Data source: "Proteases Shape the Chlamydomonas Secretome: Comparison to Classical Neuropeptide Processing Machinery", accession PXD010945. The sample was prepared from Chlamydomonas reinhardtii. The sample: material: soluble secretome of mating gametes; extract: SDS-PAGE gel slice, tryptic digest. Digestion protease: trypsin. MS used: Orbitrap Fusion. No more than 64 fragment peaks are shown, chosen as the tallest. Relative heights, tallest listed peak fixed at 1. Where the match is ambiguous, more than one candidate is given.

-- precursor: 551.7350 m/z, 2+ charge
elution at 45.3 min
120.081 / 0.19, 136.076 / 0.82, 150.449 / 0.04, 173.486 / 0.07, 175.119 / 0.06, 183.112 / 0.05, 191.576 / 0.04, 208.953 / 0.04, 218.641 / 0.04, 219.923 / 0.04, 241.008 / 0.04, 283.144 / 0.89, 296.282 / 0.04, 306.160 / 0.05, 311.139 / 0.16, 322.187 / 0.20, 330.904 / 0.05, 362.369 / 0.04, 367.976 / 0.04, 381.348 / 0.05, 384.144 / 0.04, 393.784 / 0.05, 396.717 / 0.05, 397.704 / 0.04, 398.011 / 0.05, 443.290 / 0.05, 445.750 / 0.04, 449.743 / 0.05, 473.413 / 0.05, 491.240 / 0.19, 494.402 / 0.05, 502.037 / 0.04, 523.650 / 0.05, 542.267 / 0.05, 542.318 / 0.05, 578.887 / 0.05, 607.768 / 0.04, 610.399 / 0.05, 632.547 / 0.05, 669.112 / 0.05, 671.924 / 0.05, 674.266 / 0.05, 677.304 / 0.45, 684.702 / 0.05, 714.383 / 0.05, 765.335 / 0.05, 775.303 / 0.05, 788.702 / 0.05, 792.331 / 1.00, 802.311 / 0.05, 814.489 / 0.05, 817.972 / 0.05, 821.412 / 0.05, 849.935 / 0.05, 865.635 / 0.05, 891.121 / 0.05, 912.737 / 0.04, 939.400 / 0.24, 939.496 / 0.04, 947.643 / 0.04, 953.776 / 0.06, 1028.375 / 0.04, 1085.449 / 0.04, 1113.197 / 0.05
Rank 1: YFDGEGQMR
Assignment confidence: firm
Modifications: none
Theoretical neutral mass: 1101.4549 Da
Precursor error: +0.5 ppm
Explained intensity: 61%
Order not shown by the fragments: G4-E5, G6-Q7
Peak annotations: {"120.081": "F immonium", "136.076": "Y immonium", "175.119": "y1", "283.144": "a2", "306.160": "y2", "311.139": "b2", "491.240": "y4", "677.304": "y6", "775.303": "y7-NH3", "792.331": "y7", "939.400": "y8"}